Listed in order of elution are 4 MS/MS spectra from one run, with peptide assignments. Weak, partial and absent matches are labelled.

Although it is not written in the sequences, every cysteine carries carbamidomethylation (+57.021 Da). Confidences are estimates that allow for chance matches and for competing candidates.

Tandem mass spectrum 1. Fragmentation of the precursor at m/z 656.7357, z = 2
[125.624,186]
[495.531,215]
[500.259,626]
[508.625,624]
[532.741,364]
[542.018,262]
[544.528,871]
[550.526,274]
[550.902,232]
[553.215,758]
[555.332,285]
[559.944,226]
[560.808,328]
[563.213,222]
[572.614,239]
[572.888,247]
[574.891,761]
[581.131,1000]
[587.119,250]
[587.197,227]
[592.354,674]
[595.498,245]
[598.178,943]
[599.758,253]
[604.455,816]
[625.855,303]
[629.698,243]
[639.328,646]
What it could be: no peptide assigned

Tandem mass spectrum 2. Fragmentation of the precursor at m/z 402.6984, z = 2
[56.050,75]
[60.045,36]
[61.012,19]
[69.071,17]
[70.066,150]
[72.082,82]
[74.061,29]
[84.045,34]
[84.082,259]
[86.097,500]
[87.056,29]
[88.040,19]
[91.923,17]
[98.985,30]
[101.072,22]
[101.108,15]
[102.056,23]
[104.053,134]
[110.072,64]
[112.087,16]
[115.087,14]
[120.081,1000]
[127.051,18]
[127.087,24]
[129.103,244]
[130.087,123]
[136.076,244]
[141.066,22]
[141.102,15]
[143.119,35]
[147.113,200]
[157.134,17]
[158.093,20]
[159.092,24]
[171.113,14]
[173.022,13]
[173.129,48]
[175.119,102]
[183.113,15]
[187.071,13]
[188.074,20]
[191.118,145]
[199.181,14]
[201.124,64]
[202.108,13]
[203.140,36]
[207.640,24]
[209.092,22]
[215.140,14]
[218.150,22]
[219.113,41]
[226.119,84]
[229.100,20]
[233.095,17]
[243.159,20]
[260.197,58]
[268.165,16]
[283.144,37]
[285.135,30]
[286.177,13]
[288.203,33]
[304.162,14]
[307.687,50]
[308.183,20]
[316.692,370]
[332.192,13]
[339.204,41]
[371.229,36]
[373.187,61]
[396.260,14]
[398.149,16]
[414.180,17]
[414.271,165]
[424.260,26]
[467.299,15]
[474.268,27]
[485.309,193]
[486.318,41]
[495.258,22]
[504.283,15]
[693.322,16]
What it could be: unidentified

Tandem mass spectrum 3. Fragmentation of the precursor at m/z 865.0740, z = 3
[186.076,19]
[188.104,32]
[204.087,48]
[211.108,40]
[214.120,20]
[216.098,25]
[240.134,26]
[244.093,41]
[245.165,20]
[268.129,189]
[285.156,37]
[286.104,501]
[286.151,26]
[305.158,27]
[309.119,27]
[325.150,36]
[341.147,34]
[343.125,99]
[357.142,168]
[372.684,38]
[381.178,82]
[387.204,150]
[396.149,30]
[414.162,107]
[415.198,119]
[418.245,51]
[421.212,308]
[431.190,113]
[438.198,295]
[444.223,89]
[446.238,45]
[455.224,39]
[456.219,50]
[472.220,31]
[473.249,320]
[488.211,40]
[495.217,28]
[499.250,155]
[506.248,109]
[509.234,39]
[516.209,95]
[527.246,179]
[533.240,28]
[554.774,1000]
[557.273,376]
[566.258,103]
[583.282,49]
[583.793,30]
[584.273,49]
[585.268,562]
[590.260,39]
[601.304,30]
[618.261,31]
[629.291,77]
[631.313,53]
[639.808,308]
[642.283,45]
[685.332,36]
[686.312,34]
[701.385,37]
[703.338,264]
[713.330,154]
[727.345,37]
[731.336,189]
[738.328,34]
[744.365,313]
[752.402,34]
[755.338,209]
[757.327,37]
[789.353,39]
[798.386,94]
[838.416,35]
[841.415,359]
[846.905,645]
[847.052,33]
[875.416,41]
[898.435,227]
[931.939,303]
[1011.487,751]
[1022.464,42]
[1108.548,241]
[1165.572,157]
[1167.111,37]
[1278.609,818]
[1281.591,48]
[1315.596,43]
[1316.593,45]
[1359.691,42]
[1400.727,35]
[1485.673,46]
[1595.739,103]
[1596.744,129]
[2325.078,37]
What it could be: unidentified

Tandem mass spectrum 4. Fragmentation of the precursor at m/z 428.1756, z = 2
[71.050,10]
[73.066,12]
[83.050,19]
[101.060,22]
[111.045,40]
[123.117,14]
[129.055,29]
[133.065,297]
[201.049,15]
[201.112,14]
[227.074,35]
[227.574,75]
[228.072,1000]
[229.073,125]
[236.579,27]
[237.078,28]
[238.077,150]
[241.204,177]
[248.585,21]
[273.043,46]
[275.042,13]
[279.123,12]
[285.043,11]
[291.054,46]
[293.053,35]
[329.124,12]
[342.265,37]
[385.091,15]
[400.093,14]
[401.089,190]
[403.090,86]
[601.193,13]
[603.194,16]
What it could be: none found

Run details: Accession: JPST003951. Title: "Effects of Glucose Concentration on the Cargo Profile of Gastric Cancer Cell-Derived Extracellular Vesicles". The sample material stems from Mus musculus. Sample conditions: strain: GAN-KP gastric cancer cells; material: extracellular vesicles from conditioned medium. The sample was digested using trypsin. Instrument of acquisition: Q Exactive.